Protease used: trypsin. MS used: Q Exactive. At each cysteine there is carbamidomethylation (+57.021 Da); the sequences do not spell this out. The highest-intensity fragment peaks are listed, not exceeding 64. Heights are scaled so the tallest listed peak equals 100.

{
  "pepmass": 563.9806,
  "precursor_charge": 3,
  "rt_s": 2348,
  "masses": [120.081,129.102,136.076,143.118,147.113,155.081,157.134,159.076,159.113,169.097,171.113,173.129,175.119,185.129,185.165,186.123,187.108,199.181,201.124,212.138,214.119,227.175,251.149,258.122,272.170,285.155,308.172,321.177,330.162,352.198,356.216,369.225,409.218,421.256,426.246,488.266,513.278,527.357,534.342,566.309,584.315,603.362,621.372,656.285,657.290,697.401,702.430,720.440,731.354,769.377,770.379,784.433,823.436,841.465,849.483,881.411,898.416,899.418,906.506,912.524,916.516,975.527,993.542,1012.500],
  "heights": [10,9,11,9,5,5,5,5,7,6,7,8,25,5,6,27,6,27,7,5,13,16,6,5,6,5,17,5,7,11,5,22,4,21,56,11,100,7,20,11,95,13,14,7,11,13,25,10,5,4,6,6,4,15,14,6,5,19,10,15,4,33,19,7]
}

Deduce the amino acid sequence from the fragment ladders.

Given a precursor m/z of 563.9806 and a charge of 3+, the neutral mass equals 1688.920 Da.

y series, C-terminal residue first, counted from water plus a proton (19.018):
y1 175.119: +156.101 = R
y2 272.170: +97.051 = P
y3 369.225: +97.055 = P
y4 426.246: +57.021 = G
y5 513.278: +87.032 = S
y6 584.315: +71.037 = A
y7 697.401: +113.086 = L/I
y8 784.433: +87.032 = S
MH+ - last y ion: 905.49 = an unresolved gap

The b-ion series, read from the N-terminus, with a start of 1.007 (one proton):
b2 171.113: +170.106 = perhaps A + V, or G + L/I (order unknown)
b3 308.172: +137.059 = H
b4 421.256: +113.084 = L/I
b5 534.342: +113.086 = L/I
b6 621.372: +87.030 = S
b7 720.440: +99.068 = V
b8 849.483: +129.043 = E
b9 906.506: +57.023 = G
b10 993.542: +87.036 = S

Putting the steps together: <gap 170.106>HLLSVEGSLASGPPR. This is not a full sequence. I and L are not distinguished.

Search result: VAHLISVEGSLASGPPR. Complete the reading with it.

VA accounts for the 170.106 gap (calc. 170.106).
The peptide's calculated mass is 1688.921 Da.

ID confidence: near certain
Marked peaks:
- 143.12: a2
- 155.08: internal GP
- 157.13: internal LA-28
- 159.08: internal AS
- 159.11: internal SV-28
- 169.10: internal SV-18
- 171.11: b2
- 173.13: internal IS-28
- 175.12: y1
- 185.13: internal LA
- 187.11: internal SV
- 201.12: internal IS
- 251.15: internal HL
- 272.17: y2
- 308.17: b3
- 352.20: y3-17
- 369.23: y3
- 409.22: y4-17
- 421.26: b4
- 426.25: y4
- 488.27: b10-18(2+)
- 513.28: y5
- 534.34: b5
- 566.31: y6-18
- 584.32: y6
- 603.36: b6-18
- 621.37: b6
- 697.40: y7
- 702.43: b7-18
- 720.44: b7
- 784.43: y8
- 823.44: y9-18
- 849.48: b8
- 906.51: b9
- 975.53: b10-18
- 993.54: b10
Likely co-fragmented peptide: ILEIGYDSSK (2+), giving y1 147.11, b2 227.18, y3 321.18, b3 356.22, y6 656.29, y7 769.38, y8 898.42